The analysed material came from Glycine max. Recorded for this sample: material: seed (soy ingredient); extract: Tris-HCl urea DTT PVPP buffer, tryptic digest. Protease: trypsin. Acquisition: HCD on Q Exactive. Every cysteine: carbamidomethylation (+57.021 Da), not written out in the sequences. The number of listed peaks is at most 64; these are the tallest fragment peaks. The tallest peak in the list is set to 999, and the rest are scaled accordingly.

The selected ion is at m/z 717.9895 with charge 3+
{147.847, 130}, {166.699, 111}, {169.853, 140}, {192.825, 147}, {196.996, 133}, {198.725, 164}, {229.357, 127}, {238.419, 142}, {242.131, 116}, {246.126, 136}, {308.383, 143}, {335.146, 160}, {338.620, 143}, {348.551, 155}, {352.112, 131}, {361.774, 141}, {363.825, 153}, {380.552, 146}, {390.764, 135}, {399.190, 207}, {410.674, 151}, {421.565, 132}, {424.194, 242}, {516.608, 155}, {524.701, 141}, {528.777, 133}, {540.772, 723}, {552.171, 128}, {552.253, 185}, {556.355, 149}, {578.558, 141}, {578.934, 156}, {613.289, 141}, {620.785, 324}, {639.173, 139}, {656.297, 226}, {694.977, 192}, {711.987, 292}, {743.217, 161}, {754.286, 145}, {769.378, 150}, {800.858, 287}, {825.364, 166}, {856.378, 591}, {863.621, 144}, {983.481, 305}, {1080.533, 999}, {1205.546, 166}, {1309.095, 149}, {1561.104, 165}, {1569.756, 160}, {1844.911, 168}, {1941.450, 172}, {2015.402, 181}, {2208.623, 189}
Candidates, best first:
- ANTHQCLSCPAASRPGCHK	0.90
Mods: only the fixed ones; Chemical formula: C85H138N32O28S3; Precursor error: -2.5 ppm; Explained intensity: 40%; Precursor neutral mass: 2150.947 Da; Stretches of unproven order: A1-N2, T3-H4, C6-L7, A11-K19
Ion assignments: 983.481: y9, 1080.533: y10, 540.772: y10++, 620.785: y11++, 800.858: y14++, 656.297: y17+++, 424.194: b4, 552.253: b5, 825.364: b7, 856.378: y15-NH3++, 711.987: prec-H2O+++